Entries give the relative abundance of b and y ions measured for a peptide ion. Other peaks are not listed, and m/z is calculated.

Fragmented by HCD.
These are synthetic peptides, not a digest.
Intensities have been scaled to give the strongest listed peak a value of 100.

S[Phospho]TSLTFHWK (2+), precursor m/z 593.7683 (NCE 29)
918.483|36 <y7>
831.451|50 <y6>
718.367|100 <y5>
617.319|38 <y4>
470.251|31 <y3>
459.745|20 <y7 2+>
416.229|6 <y6 2+>
333.192|53 <y2>
269.053|14 <b2>
147.113|28 <y1>

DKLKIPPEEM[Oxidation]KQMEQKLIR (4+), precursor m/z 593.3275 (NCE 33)
1045.582|7 <y8>
943.497|5 <y15 2+>
917.524|7 <y7>
886.955|42 <y14 2+>
838.429|30 <y13 2+>
789.903|12 <y12 2+>
786.483|9 <y6>
725.381|14 <y11 2+>
709.727|5 <y17 3+>
672.032|7 <y16 3+>
660.860|12 <y10 2+>
657.441|12 <y5>
614.643|5 <b15 3+>
598.392|26 <b5>
591.639|100 <y14 3+>
559.288|16 <y13 3+>
529.382|16 <y4>
525.795|5 <b9 2+>
523.295|7 <y8 2+>
485.308|9 <b4>
461.274|5 <b8 2+>
459.265|5 <y7 2+>
440.909|7 <y10 3+>
401.287|26 <y3>
396.753|5 <b7 2+>
357.213|23 <b3>
348.226|14 <b6 2+>
329.224|7 <y5 2+>
288.203|14 <y2>
265.195|2 <y4 2+>
244.129|23 <b2>
175.119|51 <y1>

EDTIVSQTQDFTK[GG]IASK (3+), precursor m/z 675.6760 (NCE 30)
1467.744|11 <y12>
1380.712|4 <y11>
1252.653|60 <y10>
1151.605|48 <y9>
1023.547|99 <y8>
948.489|8 <y16 2+>
908.520|51 <y7>
890.976|6 <y15 2+>
840.452|22 <y14 2+>
783.910|100 <y13 2+>
761.452|57 <y6>
734.376|98 <y12 2+>
690.859|18 <y11 2+>
660.404|33 <y5>
626.830|48 <y10 2+>
576.306|8 <y9 2+>
558.277|6 <b5>
512.277|8 <y8 2+>
459.209|19 <b4>
418.266|48 <y4>
381.229|4 <y6 2+>
346.124|61 <b3>
305.182|75 <y3>
245.077|46 <b2>
234.145|52 <y2>
147.113|26 <y1>

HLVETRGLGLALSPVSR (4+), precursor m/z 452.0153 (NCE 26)
1147.658|3 <b11>
674.391|6 <b13 2+>
658.388|4 <y6>
630.875|22 <b12 2+>
574.333|100 <b11 2+>
545.304|28 <y5>
538.814|34 <b10 2+>
482.272|10 <b9 2+>
479.261|1 <b4>
458.272|60 <y4>
450.269|4 <y9 2+>
449.930|5 <b13 3+>
361.219|10 <y3>
350.219|2 <b3>
273.156|10 <y5 2+>
262.151|6 <y2>
251.150|13 <b2>
229.640|33 <y4 2+>
175.119|2 <y1>